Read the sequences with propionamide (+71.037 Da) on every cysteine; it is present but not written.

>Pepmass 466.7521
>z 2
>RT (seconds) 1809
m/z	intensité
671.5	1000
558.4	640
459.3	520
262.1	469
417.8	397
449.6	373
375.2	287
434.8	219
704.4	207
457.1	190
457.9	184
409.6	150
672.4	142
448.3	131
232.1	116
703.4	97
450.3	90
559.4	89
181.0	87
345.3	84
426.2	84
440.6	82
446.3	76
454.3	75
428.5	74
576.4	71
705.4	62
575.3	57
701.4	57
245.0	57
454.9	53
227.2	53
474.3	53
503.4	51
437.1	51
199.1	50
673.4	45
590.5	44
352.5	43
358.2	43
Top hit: NM(+15.99)LVNLGR, 99%
Modifications: oxidation on M2
Elemental formula: C38H69N13O12S
Calculated mass: 931.4909 Da
Precursor mass error: -1.4 ppm
Explained intensity: 55%
Cleavages seen: 5 of 7
Order not shown by the fragments: N1-M2, G7-R8
Fragment ions: 671.5 y6; 558.4 y5; 459.3 y4; 262.1 b2; 375.2 b3; 672.4 y6 isotope; 232.1 y2; 559.4 y5 isotope; 345.3 y3; 446.3 a4; 701.4 b6; 245.0 b2-NH3; 474.3 b4; 358.2 b3-NH3

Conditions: Sample details: run type: fraction series; organism: Methanosaeta and Candidatus Velamenicoccus archaeovorus (enrichment culture); material: cells; medium: methanogenic medium with limonene as carbon source; extract: 10 000 S pellet (10kS cells); fraction: gel slice 02. Proteins were subjected to digestion with trypsin. MS instrument: LTQ Orbitrap Velos | fragmentation: CID. Fragment m/z values are accurate only to about 0.5.